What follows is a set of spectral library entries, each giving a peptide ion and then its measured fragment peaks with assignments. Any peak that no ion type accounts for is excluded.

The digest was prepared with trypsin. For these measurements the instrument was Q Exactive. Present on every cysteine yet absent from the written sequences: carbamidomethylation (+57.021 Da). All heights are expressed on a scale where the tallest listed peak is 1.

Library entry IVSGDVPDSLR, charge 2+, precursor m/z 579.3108
```text
m/z 112.087 I 0.014 immonium R-NH3
m/z 145.060 I 0.020 internal-SG
m/z 158.092 I 0.021 y1-NH3
m/z 173.129 I 0.014 internal-SL-CO
m/z 175.118 I 0.126 y1
m/z 185.164 I 0.685 a2
m/z 187.107 I 0.049 internal-VS
m/z 201.122 I 0.022 internal-SL
m/z 213.086 I 0.023 internal-PD
m/z 213.159 I 0.182 b2
m/z 260.087 I 0.151 internal-SGD
m/z 288.203 I 0.012 y2
m/z 300.118 I 0.044 internal-PDS
m/z 300.190 I 0.011 b3
m/z 359.155 I 0.064 internal-VSGD
m/z 375.234 I 0.341 y3
m/z 413.201 I 0.014 internal-PDSL
m/z 490.260 I 0.033 y4
m/z 570.287 I 0.121 y5-NH3
m/z 587.312 I 0.375 y5
m/z 669.354 I 0.024 y6-NH3
m/z 686.380 I 0.587 y6
m/z 801.401 I 0.035 y7
m/z 858.428 I 0.113 y8
m/z 927.444 I 0.028 y9-H2O
m/z 945.461 I 1.000 y9
m/z 1044.523 I 0.117 y10
```
Confidence: very high, 99%

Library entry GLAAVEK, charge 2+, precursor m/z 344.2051
```text
m/z 102.055 I 0.015 immonium E
m/z 115.087 I 0.033 internal-AA-CO
m/z 129.102 I 0.186 y1-H2O
m/z 130.086 I 0.093 y1-NH3
m/z 143.081 I 0.071 internal-AA
m/z 143.118 I 1.000 a2
m/z 147.112 I 0.207 y1
m/z 171.112 I 0.222 b2
m/z 201.123 I 0.040 internal-VE-CO
m/z 229.119 I 0.043 internal-VE
m/z 242.149 I 0.128 b3
m/z 258.144 I 0.266 y2-H2O
m/z 276.154 I 0.171 y2
m/z 300.156 I 0.021 internal-AVE
m/z 371.192 I 0.026 internal-AAVE
m/z 375.224 I 0.113 y3
m/z 517.296 I 0.309 y5
```
Confidence: very high, 98%

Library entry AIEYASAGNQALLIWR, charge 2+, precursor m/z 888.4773
```text
m/z 136.076 I 0.066 immonium Y
m/z 157.134 I 0.232 a2
m/z 175.119 I 0.112 y1
m/z 185.129 I 0.194 b2
m/z 265.119 I 0.061 internal-EY-CO
m/z 293.114 I 0.037 internal-EY
m/z 314.172 I 0.151 b3
m/z 344.172 I 0.038 y2-NH3
m/z 346.142 I 0.049 internal-EYA-H2O
m/z 361.199 I 0.201 y2
m/z 364.150 I 0.036 internal-EYA
m/z 474.283 I 0.134 y3
m/z 587.368 I 0.131 y4
m/z 700.452 I 0.125 y5
m/z 771.489 I 0.148 y6
m/z 899.550 I 0.087 y7
m/z 1013.594 I 0.158 y8
m/z 1070.612 I 0.681 y9
m/z 1141.649 I 0.407 y10
m/z 1228.684 I 1.000 y11
m/z 1281.707 I 0.036 y12-H2O
m/z 1299.721 I 0.538 y12
m/z 1462.783 I 0.243 y13
m/z 1591.828 I 0.039 y14
```
Confidence: very high, 99%

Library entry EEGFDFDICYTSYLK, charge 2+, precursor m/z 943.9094
```text
m/z 136.076 I 0.197 immonium Y
m/z 147.113 I 0.176 y1
m/z 177.103 I 0.233 internal-GF-CO
m/z 205.098 I 0.136 internal-GF
m/z 231.098 I 0.203 a2
m/z 241.083 I 0.364 b2-H2O
m/z 259.092 I 0.181 b2
m/z 260.198 I 0.140 y2
m/z 263.103 I 0.196 internal-FD
m/z 298.104 I 0.162 b3-H2O
m/z 316.114 I 0.090 b3
m/z 320.125 I 0.328 internal-GFD
m/z 378.131 I 0.162 internal-DFD
m/z 423.260 I 0.190 y3
m/z 445.174 I 0.158 b4-H2O
m/z 510.292 I 0.340 y4
m/z 560.199 I 0.219 b5-H2O
m/z 611.341 I 0.412 y5
m/z 774.404 I 0.318 y6
m/z 934.437 I 1.000 y7
m/z 1047.519 I 0.575 y8
m/z 1162.547 I 0.753 y9
m/z 1309.615 I 0.486 y10
m/z 1424.636 I 0.586 y11
```
Confidence: very high, 99%